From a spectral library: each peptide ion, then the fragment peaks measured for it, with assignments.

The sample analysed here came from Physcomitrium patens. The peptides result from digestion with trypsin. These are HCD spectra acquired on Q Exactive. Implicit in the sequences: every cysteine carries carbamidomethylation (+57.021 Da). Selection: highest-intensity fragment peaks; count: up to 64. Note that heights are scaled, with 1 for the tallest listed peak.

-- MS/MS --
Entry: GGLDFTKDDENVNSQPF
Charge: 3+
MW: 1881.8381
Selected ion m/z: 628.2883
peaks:
1. m/z: 101.071, abundance: 0.113, ion: Imm-Q
2. m/z: 110.072, abundance: 0.036
3. m/z: 115.050, abundance: 0.030, ion: b2
4. m/z: 120.081, abundance: 0.172, ion: Imm-F
5. m/z: 129.102, abundance: 0.051
6. m/z: 130.066, abundance: 0.017
7. m/z: 132.081, abundance: 0.019
8. m/z: 136.076, abundance: 0.068
9. m/z: 141.102, abundance: 0.062
10. m/z: 143.118, abundance: 0.025, ion: int GL-CO
11. m/z: 159.092, abundance: 0.023
12. m/z: 166.086, abundance: 0.087, ion: y1
13. m/z: 171.113, abundance: 0.027, ion: int GL
14. m/z: 184.072, abundance: 0.036, ion: int NS-H2O
15. m/z: 199.107, abundance: 0.031
16. m/z: 200.139, abundance: 0.025, ion: a3
17. m/z: 201.098, abundance: 0.022
18. m/z: 201.123, abundance: 0.021, ion: int LD-CO
19. m/z: 202.082, abundance: 0.095, ion: int NS
20. m/z: 214.118, abundance: 0.062, ion: int NV
21. m/z: 216.098, abundance: 0.032, ion: int SQ
22. m/z: 217.133, abundance: 0.045
23. m/z: 219.109, abundance: 0.020
24. m/z: 227.103, abundance: 0.231
25. m/z: 228.134, abundance: 0.076, ion: b3
26. m/z: 229.118, abundance: 0.035, ion: int LD
27. m/z: 237.942, abundance: 0.017
28. m/z: 245.185, abundance: 0.036
29. m/z: 263.139, abundance: 1.000, ion: y2
30. m/z: 272.175, abundance: 0.030
31. m/z: 283.141, abundance: 0.024
32. m/z: 300.824, abundance: 0.021
33. m/z: 312.128, abundance: 0.045, ion: int NSQ-H2O
34. m/z: 330.140, abundance: 0.025, ion: int NSQ
35. m/z: 340.188, abundance: 0.086
36. m/z: 341.189, abundance: 0.117
37. m/z: 343.161, abundance: 0.082, ion: b4
38. m/z: 373.189, abundance: 0.024, ion: y3-H2O
39. m/z: 374.189, abundance: 0.025
40. m/z: 469.283, abundance: 0.025
41. m/z: 471.283, abundance: 0.098
42. m/z: 472.284, abundance: 0.317
43. m/z: 497.279, abundance: 0.036
44. m/z: 596.756, abundance: 0.025, ion: b11²⁺
45. m/z: 597.269, abundance: 0.027
46. m/z: 646.296, abundance: 0.032, ion: b12²⁺
47. m/z: 646.788, abundance: 0.024, ion: y11²⁺
48. m/z: 683.304, abundance: 0.022
49. m/z: 703.299, abundance: 0.026
50. m/z: 708.315, abundance: 0.019
51. m/z: 738.324, abundance: 0.028, ion: b14-NH3²⁺
52. m/z: 747.333, abundance: 0.027
53. m/z: 860.316, abundance: 0.026
54. m/z: 863.458, abundance: 0.021
55. m/z: 895.341, abundance: 0.026
56. m/z: 949.419, abundance: 0.048, ion: b9
57. m/z: 966.944, abundance: 0.020
58. m/z: 1078.461, abundance: 0.064, ion: b10
59. m/z: 1192.529, abundance: 0.097, ion: b11
60. m/z: 1193.506, abundance: 0.040
61. m/z: 1291.575, abundance: 0.029, ion: b12
62. m/z: 1293.564, abundance: 0.030
Confidence in the match: confident